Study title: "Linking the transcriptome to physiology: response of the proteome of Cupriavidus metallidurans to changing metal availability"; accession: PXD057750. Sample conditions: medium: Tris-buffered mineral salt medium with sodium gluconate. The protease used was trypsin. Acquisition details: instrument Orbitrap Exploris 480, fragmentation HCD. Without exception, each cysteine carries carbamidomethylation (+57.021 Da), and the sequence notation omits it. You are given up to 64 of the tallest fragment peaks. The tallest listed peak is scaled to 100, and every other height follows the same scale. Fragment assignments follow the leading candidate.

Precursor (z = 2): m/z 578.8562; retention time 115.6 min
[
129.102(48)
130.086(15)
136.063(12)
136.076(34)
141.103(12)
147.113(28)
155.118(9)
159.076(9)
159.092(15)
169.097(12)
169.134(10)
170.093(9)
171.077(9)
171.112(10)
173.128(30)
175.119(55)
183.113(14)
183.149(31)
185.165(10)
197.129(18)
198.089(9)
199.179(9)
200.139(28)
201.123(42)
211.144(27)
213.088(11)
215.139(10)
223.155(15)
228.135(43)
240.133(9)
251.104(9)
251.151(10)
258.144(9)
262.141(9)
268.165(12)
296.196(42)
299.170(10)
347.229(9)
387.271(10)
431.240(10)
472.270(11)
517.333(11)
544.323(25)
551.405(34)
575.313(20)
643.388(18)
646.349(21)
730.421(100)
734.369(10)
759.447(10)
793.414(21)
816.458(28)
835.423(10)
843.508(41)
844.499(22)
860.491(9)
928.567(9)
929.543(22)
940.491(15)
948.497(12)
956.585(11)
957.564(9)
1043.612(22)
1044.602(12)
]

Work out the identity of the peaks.
- y1 +R, 175.119
- y3 +QQ, 431.240
- y4 +L, 544.323
- y5 +V, 643.388
- y6 +S, 730.421
- y7 +L, 843.508
- y8 +L, 956.585
- y9 +S, 1043.612
- b2 +IS, 201.123
- b2-H2O, 183.113
- b3-H2O, 296.196
- a2, 173.128

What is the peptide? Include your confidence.
ISLLSVLQQR - 99%

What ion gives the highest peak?
Peak at m/z 730.421, assigned y6: the last 6 residues (SVLQQR), charge 1+.

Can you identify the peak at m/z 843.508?
The peak at m/z 843.508 is y7: the last 7 residues (LSVLQQR), charge 1+.